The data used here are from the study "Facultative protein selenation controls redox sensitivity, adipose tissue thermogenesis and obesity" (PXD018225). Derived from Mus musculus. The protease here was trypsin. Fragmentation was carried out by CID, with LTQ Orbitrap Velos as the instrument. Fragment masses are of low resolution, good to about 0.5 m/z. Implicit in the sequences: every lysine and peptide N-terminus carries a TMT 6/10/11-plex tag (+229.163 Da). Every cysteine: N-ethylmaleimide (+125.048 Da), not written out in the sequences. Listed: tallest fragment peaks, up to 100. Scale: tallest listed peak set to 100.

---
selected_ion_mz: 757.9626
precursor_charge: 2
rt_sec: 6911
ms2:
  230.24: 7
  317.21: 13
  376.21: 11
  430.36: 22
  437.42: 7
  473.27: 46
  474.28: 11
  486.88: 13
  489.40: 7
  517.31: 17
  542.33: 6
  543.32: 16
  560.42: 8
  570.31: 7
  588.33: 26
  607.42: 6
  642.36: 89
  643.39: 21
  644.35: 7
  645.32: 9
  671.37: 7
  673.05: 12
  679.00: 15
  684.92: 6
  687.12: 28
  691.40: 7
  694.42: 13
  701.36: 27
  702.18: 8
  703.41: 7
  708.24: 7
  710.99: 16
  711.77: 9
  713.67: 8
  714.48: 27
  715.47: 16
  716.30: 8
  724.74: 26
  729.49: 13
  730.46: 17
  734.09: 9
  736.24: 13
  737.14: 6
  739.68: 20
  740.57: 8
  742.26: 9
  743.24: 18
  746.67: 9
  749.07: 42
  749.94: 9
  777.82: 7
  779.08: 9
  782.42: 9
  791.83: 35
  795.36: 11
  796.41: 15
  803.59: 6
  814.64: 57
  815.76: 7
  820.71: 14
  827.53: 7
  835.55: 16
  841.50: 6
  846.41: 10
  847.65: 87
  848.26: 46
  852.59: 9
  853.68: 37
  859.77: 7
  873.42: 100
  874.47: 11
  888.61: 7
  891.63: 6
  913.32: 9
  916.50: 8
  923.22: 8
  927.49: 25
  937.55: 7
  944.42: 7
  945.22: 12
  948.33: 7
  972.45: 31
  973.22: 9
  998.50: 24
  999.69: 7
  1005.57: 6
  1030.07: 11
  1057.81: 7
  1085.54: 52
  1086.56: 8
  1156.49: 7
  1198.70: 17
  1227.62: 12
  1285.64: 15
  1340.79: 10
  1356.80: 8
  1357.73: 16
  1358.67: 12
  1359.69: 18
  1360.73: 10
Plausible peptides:
1) SLSALGDVIAALR	99%
PTMs: only the fixed ones
Formula: C64[13C]4H120N17[15N]O20
Calculated mass: 1513.9031 Da
Intensity explained: 41%
Backbone bonds with an ion: 10 of 12
From protein: Kinesin-like protein KIFC3 (Kifc3, O35231)
Residues: 698-710
Order not shown by the fragments: G6-D7, I9-A10
Peak identities:
b(1)	317.21
y(4) or b(2)	430.36
a(3)	489.40
b(3)	517.31
y(5)	543.32
b(4)-H2O	570.31
b(4)	588.33
y(6)	642.36
y(6) 13C	643.39
b(5)	701.36
b(5) 13C	702.18
prec-H2O(2+)	749.07
y(8)-H2O	796.41
y(8)	814.64
y(8) 13C	815.76
b(7)	873.42
b(7) 13C	874.47
y(9)	927.49
a(8)	944.42
b(8)	972.45
y(10)	998.50
y(10) 13C	999.69
y(11)	1085.54
y(11) 13C	1086.56
b(10)	1156.49
y(12)	1198.70
b(11)	1227.62
b(12)	1340.79